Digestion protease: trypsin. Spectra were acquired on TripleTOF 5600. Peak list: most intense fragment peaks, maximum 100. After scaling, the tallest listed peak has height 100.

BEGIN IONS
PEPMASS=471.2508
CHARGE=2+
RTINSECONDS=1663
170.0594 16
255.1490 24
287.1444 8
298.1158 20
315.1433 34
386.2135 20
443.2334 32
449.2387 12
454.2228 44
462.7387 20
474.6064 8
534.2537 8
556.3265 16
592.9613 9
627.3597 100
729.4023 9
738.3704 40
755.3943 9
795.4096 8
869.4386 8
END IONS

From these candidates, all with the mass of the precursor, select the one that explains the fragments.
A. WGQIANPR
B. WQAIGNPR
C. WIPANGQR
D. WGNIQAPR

WQAIGNPR, option B. Count the b and y ions that match: 1 for A, 5 for B, 0 for C and 0 for D.

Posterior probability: 0.99
Marked peaks: y3+ (386.2135); y4+ (443.2334); y5+ (556.3265); y6+ (627.3597); b2+ (315.1433); y2-NH3+ (255.1490); b2-NH3+ (298.1158); parent-NH3++ (462.7387)